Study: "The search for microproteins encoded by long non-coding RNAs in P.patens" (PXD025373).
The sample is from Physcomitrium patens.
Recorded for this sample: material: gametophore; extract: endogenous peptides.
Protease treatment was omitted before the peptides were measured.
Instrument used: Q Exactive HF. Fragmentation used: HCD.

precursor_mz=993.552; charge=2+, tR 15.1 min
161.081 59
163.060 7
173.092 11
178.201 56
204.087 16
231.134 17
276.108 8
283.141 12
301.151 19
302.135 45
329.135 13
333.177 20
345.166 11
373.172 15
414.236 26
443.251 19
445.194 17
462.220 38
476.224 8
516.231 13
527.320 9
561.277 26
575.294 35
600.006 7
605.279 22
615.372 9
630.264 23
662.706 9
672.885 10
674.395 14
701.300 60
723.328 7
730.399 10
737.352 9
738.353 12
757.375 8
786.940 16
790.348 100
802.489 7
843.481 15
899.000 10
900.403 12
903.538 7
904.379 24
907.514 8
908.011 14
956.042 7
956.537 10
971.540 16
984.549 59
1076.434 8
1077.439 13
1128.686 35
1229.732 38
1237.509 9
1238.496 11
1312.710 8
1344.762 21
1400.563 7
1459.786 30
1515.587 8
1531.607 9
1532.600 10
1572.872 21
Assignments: 333.177 -> y4, 674.395 -> y7 +GKR, 802.489 -> y8 +K, 903.538 -> y9 +T, 1128.686 -> y11 +PK, 1229.732 -> y12 +T, 615.372 -> y12++, 1344.762 -> y13 +D, 672.885 -> y13++, 1459.786 -> y14 +D, 730.399 -> y14++, 1572.872 -> y15 +I, 786.940 -> y15++, 843.481 -> y16++ +I, 907.514 -> y17++ +Q, 173.092 -> b2 +AT, 301.151 -> b3 +Q, 414.236 -> b4 +I, 527.320 -> b5 +I, 757.375 -> b7 +DD, 1312.710 -> b12, 956.042 -> b18++, 899.000 -> y17-NH3++, 283.141 -> b3-H2O, 984.549 -> prec-H2O++, 445.194 -> int(IDDT), 908.011 -> y17++ 13C, 956.537 -> b18++ 13C
Top candidate: ATQIIDDTPKTKGKRSGLG (prob. 99%)
Theoretical neutral mass: 1985.0906 Da
Share of listed intensity explained: 38%
Protein: Photosystem II reaction center protein H (psbH, Q6YXN1)
Position in protein: 2-20
Precursor neutral mass: 1985.089 Da